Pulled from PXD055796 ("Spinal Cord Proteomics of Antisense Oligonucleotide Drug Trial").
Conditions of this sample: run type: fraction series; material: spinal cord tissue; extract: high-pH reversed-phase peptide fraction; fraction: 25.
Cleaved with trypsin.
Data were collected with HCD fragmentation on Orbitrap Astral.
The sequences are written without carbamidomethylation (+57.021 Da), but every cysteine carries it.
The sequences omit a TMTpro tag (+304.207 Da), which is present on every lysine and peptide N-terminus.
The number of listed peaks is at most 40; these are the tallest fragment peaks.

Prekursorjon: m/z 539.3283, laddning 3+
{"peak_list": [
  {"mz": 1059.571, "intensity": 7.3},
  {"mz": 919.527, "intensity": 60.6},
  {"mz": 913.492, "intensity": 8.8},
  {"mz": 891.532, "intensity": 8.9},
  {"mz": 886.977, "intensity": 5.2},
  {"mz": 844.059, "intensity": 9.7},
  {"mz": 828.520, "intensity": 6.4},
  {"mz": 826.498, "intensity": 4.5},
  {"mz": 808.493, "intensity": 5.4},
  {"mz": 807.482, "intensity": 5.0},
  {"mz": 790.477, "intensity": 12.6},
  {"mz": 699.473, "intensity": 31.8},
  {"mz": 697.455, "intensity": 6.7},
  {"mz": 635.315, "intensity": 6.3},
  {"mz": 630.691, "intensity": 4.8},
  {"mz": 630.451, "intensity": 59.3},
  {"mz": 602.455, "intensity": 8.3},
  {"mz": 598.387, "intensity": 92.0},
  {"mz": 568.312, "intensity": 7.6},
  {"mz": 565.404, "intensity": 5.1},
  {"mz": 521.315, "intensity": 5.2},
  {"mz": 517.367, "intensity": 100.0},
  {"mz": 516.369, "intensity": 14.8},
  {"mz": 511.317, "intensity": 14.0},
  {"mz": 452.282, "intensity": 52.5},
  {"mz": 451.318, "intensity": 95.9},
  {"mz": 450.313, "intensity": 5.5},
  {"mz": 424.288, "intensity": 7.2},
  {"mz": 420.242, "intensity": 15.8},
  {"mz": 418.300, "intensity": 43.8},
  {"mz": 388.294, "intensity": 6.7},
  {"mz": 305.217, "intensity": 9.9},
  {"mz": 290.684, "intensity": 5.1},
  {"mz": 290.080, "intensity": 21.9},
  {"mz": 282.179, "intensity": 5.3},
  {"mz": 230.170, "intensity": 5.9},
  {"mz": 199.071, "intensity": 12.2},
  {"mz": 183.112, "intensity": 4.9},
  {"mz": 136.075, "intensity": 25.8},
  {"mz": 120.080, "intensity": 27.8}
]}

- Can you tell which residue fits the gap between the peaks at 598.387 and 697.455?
  Observed difference: 99.068. Matching residue: valine (V). Residue mass: 99.068.

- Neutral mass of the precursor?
  In daltons, 1614.963, from (m/z − 1.00728) × 3.

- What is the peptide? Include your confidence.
  LVLCEVFK (prob. 99%)

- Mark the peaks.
  m/z 451.318: y1
m/z 598.387: y2
m/z 697.455: y3
m/z 826.498: y4
m/z 418.300: b1
m/z 517.367: b2
m/z 630.451: b3
m/z 790.477: b4
m/z 919.527: b5
m/z 808.493: y4-H2O
m/z 602.455: a3
m/z 891.532: a5
m/z 290.080: internal CE
m/z 120.080: imm. F
m/z 305.217: cleaved tag

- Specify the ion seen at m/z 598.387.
  The m/z 598.387 peak is y2, meaning the last 2 residues (FK), charge 1+.

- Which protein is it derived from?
  Glutamine synthetase (GLUL, P15104), residues 96 to 103.

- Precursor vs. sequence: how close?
  The m/z calculates to 539.3294, so the error is -2.1 ppm.

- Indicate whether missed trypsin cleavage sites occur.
  Zero.